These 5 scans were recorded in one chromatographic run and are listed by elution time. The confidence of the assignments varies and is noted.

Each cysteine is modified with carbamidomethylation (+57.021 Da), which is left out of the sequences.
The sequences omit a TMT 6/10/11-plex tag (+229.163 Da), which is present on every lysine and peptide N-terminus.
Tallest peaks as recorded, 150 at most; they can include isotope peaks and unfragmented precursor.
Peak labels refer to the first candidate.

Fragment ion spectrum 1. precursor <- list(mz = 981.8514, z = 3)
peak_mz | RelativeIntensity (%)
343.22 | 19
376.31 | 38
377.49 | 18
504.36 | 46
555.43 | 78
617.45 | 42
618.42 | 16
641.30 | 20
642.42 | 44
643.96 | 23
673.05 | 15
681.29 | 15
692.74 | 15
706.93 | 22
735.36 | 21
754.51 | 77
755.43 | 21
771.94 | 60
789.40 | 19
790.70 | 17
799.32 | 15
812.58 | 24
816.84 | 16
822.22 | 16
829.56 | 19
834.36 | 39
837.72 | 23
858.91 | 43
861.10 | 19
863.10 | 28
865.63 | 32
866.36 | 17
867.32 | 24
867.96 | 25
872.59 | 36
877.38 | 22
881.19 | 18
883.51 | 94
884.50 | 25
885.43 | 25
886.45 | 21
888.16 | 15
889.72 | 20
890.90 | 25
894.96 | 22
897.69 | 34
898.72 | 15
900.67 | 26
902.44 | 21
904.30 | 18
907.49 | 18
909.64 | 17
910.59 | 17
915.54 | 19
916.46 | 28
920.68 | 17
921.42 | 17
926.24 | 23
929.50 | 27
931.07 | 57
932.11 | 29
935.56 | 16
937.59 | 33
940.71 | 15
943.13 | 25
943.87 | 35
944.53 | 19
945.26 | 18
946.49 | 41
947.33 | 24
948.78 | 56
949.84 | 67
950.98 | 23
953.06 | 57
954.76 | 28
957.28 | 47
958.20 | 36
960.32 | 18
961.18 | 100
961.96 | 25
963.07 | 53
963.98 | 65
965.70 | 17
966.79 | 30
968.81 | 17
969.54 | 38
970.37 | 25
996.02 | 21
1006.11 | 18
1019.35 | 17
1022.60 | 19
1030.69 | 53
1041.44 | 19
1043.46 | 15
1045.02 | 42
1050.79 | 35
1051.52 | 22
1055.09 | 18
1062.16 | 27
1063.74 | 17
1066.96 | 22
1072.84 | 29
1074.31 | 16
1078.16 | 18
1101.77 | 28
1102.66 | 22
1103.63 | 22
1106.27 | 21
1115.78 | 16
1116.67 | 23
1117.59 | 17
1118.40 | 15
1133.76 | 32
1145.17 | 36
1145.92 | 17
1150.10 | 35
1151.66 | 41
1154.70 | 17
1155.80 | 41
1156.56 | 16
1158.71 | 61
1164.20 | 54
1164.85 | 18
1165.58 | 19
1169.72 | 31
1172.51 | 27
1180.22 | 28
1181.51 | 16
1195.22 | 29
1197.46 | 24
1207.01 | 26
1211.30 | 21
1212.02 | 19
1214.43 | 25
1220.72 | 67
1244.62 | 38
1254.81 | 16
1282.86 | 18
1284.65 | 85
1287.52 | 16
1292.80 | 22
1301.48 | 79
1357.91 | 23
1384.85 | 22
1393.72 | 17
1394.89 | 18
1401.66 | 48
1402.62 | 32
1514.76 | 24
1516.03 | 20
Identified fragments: 343.22 -> b1, 376.31 -> y1, 504.36 -> y2, 555.43 -> b3, 617.45 -> y3, 618.42 -> y3 13C, 642.42 -> b4, 754.51 -> y4, 755.43 -> y4 13C, 771.94 -> y10²⁺, 822.22 -> b12²⁺, 829.56 -> y11²⁺, 883.51 -> y5, 884.50 -> y5 13C, 916.46 -> b6, 1151.66 -> y16²⁺, 1154.70 -> y7-H2O, 1158.71 -> b8, 1164.20 -> b17²⁺, 1195.22 -> y17²⁺, 1220.72 -> b18²⁺, 1244.62 -> y18²⁺, 1284.65 -> b19²⁺, 1301.48 -> y19²⁺, 1401.66 -> b10, 1402.62 -> b10 13C, 1514.76 -> b11
Assignment: ILVSCNNQQDLQEW[Trp->Kynurenin]VEHLQK [probable, 85%]; else other [unlikely, 15%]
Monoisotopic mass: 2942.5326 Da
Matched intensity: 28%
Bonds covered: 15 of 19
Species: Homo sapiens

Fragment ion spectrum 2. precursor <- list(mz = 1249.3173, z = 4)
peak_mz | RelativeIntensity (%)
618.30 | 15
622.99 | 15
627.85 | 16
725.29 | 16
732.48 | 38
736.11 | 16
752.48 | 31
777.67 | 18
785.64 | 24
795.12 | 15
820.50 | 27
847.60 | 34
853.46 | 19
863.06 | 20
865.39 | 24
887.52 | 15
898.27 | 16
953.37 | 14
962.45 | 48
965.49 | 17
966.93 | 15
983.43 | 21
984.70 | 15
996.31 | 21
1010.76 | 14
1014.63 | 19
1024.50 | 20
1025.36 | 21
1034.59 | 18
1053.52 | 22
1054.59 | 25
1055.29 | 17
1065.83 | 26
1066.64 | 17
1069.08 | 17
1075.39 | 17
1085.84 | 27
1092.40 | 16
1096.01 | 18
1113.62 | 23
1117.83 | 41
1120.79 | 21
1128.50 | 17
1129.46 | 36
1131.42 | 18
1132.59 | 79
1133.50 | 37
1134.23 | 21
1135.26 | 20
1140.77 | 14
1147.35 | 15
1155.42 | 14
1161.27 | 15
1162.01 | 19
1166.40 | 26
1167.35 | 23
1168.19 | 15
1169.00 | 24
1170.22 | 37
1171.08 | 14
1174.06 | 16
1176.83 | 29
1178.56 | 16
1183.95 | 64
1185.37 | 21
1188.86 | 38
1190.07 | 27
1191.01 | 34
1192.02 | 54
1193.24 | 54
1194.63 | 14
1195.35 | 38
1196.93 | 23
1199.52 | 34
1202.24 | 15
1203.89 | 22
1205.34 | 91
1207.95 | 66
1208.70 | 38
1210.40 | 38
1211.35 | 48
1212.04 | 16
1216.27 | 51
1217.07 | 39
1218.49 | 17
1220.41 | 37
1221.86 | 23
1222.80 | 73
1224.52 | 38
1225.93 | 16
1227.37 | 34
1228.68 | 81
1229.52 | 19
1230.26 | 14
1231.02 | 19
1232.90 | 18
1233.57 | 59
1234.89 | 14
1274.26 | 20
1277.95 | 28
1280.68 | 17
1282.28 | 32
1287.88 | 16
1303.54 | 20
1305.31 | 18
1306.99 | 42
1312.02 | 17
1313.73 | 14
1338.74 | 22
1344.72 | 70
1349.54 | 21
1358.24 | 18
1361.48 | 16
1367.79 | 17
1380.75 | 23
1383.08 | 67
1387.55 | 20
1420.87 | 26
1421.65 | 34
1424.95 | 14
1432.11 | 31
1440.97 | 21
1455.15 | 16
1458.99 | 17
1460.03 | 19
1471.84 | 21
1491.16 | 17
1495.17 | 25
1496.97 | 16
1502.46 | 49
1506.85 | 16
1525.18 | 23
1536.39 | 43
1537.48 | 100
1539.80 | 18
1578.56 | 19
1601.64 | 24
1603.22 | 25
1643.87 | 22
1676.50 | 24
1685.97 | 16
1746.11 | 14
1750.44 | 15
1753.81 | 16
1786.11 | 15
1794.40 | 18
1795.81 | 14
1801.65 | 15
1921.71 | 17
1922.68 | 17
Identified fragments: 732.48 -> y4, 847.60 -> y5, 962.45 -> y6, 983.43 -> b6, 1117.83 -> b26³⁺, 1132.59 -> y8, 1133.50 -> y8 13C, 1233.57 -> y9, 1380.75 -> y10, 1536.39 -> y24²⁺, 1921.71 -> b14, 1922.68 -> b14 13C
Assignment: NDYEMTFNNETSVM[Oxidation]PCEDDHHLPTVQFDFTGIDDLENK with an M+2 precursor [possible, 50%]; else NDYEM[Oxidation]TFNNETSVMPCEDDHHLPTVQFDFTGIDDLENK with an M+2 precursor [unlikely, 35%]; else other [unlikely, 15%]
Species: Homo sapiens

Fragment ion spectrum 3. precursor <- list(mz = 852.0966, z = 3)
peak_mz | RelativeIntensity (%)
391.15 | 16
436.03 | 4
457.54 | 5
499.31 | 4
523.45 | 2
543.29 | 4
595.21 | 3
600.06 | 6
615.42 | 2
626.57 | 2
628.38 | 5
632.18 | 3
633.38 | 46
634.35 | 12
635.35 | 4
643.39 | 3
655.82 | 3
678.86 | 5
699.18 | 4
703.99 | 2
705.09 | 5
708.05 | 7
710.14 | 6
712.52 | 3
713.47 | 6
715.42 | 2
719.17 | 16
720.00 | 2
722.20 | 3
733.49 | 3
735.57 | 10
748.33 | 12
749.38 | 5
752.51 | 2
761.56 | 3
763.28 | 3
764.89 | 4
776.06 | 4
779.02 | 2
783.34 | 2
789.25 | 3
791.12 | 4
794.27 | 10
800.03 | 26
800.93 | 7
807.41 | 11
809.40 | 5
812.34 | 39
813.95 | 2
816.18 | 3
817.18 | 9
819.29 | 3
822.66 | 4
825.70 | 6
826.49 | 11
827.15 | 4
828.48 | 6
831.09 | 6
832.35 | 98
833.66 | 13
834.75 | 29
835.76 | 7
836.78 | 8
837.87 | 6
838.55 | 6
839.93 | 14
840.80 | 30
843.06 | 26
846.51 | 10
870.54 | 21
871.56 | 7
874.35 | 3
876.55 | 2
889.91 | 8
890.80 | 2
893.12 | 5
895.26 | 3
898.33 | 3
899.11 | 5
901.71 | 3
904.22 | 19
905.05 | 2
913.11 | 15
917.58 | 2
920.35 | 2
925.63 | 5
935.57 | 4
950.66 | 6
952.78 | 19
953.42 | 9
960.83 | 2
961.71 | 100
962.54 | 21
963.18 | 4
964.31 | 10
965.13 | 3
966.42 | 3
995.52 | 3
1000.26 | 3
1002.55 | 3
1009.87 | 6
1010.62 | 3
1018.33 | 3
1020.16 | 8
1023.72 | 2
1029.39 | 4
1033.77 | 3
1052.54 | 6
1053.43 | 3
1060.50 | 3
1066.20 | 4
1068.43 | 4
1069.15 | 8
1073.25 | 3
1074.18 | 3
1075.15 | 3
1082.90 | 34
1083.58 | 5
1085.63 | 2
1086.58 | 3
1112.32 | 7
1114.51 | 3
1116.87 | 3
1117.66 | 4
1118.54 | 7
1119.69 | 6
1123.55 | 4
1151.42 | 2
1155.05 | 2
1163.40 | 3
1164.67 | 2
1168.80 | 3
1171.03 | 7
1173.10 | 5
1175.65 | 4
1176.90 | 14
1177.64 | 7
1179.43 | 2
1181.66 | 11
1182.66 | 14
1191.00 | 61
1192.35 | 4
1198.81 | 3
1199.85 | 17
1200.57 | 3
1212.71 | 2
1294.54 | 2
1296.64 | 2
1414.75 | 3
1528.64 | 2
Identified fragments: 391.15 -> y3, 499.31 -> b2, 628.38 -> b3, 633.38 -> y5, 634.35 -> y5 13C, 719.17 -> b10²⁺, 735.57 -> y12²⁺, 748.33 -> y6, 749.38 -> y6 13C, 839.93 -> b12²⁺, 843.06 -> y14²⁺, 846.51 -> prec-H2O³⁺, 870.54 -> b5, 871.56 -> b5 13C, 904.22 -> b13²⁺, 952.78 -> b14-H2O²⁺, 961.71 -> b14²⁺, 964.31 -> y16²⁺, 1082.90 -> b16²⁺, 1085.63 -> b7, 1118.54 -> y9, 1119.69 -> y9 13C, 1181.66 -> b8-NH3 or b18-H2O²⁺, 1191.00 -> b18²⁺, 1198.81 -> b8
Assignment: IRELESQISELQEDLESER + a sodium ion in place of a proton (+21.982 Da) (site open) [probable, 90%]
Species: Homo sapiens

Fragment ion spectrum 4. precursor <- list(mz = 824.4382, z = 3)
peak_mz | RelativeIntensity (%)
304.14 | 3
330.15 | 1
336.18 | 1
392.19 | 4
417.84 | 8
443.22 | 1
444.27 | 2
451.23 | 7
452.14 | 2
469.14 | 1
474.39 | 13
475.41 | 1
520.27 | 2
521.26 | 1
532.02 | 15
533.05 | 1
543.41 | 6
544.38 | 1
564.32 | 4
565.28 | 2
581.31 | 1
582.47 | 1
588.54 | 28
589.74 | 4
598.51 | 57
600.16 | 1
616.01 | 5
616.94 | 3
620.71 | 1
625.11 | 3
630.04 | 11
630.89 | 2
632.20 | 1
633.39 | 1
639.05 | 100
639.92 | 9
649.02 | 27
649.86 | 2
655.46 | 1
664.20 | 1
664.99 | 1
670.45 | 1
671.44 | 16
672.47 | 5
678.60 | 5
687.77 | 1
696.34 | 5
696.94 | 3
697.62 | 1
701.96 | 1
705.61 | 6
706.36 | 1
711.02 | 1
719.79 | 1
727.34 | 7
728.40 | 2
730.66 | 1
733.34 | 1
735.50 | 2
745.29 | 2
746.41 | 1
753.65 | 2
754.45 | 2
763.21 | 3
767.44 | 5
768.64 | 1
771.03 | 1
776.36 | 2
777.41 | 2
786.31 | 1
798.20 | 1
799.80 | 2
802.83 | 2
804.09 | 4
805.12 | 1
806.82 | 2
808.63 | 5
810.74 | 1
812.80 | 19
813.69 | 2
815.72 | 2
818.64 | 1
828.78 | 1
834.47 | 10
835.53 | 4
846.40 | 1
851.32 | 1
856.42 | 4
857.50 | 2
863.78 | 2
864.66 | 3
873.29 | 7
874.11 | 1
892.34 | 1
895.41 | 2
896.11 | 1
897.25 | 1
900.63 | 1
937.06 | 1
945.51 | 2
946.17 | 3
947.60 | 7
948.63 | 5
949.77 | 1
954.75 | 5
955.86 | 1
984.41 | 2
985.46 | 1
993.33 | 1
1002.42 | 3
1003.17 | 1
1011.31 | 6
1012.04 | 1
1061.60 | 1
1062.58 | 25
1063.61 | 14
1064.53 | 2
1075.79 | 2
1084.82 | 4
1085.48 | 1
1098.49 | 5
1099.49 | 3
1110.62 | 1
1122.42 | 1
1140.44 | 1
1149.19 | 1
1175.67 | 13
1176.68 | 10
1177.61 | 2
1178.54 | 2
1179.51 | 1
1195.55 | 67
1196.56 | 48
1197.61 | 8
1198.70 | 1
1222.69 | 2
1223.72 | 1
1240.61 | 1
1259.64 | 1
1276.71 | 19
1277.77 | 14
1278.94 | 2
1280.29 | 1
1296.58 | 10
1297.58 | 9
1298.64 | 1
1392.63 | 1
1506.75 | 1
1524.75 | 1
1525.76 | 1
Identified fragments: 304.14 -> y2, 444.27 -> b2, 451.23 -> y3, 452.14 -> y3 13C, 474.39 -> b6²⁺, 532.02 -> b7²⁺, 543.41 -> b3, 544.38 -> b3 13C, 564.32 -> y4, 565.28 -> y4 13C, 588.54 -> b8²⁺, 598.51 -> y9²⁺, 630.04 -> b9-H2O²⁺, 639.05 -> b9²⁺, 649.02 -> y10²⁺, 671.44 -> b4, 672.47 -> b4 13C, 696.34 -> y11-H2O²⁺, 727.34 -> y5, 728.40 -> y5 13C, 735.50 -> b11-H2O²⁺, 834.47 -> b5, 835.53 -> b5 13C, 856.42 -> y6, 857.50 -> y6 13C, 947.60 -> b6, 948.63 -> b6 13C, 1062.58 -> b7, 1063.61 -> b7 13C, 1098.49 -> y8, 1099.49 -> y8 13C, 1175.67 -> b8, 1176.68 -> b8 13C, 1178.54 -> y9-NH3, 1179.51 -> y9-NH3 13C, 1195.55 -> y9, 1196.56 -> y9 13C, 1276.71 -> b9, 1277.77 -> b9 13C, 1296.58 -> y10, 1297.58 -> y10 13C
Assignment: TIVQYLDLTPNQEYLFER [confident, 99%]
Monoisotopic mass: 2470.2947 Da
Matched intensity: 72%
Bonds covered: 14 of 17
Species: Homo sapiens

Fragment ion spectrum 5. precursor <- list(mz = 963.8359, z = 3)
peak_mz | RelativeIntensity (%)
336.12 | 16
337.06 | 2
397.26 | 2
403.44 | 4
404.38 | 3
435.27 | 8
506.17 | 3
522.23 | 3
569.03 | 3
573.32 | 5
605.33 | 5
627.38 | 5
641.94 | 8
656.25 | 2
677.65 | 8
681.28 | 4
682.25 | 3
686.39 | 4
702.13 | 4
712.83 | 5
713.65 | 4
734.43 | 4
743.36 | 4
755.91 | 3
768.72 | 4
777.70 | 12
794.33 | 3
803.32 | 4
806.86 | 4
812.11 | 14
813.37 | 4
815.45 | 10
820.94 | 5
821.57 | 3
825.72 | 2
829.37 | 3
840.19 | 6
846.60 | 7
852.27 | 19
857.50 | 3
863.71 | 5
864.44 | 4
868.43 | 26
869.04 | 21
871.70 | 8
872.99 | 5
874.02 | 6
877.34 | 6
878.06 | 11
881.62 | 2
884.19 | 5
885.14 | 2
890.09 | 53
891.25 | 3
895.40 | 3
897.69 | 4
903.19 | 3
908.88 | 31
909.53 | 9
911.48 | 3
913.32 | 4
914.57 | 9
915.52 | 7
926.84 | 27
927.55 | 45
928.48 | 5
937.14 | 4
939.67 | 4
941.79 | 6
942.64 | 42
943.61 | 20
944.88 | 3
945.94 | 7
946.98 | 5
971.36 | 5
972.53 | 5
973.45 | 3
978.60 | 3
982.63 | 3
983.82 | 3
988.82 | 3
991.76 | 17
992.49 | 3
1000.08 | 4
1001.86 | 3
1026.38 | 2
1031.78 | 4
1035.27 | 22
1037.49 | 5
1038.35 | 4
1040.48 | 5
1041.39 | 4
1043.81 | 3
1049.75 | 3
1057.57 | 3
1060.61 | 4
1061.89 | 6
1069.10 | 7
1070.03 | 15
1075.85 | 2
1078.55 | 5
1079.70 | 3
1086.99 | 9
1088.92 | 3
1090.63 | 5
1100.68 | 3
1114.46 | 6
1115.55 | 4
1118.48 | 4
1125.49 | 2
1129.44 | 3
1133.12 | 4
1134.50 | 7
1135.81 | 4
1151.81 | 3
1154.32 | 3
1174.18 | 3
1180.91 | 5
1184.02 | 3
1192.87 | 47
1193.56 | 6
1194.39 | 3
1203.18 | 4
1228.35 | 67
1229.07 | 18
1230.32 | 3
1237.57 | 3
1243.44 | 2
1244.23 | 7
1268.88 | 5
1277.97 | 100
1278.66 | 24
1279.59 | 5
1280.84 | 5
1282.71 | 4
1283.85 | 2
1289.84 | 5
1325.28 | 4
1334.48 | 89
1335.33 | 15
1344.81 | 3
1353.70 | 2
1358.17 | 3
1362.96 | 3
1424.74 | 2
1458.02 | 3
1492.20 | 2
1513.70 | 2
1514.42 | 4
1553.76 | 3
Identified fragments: 336.12 -> y3, 435.27 -> y4, 627.38 -> b5, 734.43 -> y7, 777.70 -> b15²⁺, 812.11 -> b16-H2O²⁺, 821.57 -> y8, 868.43 -> b17-H2O²⁺ or y18²⁺, 908.88 -> y9, 914.57 -> a8, 926.84 -> b18²⁺, 942.64 -> b8, 943.61 -> b8 13C, 991.76 -> b19²⁺, 1035.27 -> b20²⁺, 1037.49 -> y10, 1038.35 -> y10 13C, 1070.03 -> b21-H2O²⁺ or b21-NH3²⁺, 1192.87 -> b23²⁺, 1228.35 -> b24²⁺, 1277.97 -> b25²⁺, 1282.71 -> b12, 1283.85 -> b12 13C, 1334.48 -> b26²⁺, 1424.74 -> b14
Assignment: TGPAATTLPDGAAAESLVESSEVAVIGF [probable, 90%]
Monoisotopic mass: 2888.4858 Da
Matched intensity: 46%
Bonds covered: 13 of 27
Species: Homo sapiens

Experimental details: Derived from Homo sapiens. Recorded for this sample: fraction: 17. Proteins were proteolysed with trypsin. Instrument used: Orbitrap Fusion Lumos. Fragmentation used: CID. Fragment masses are of low resolution, good to about 0.5 m/z.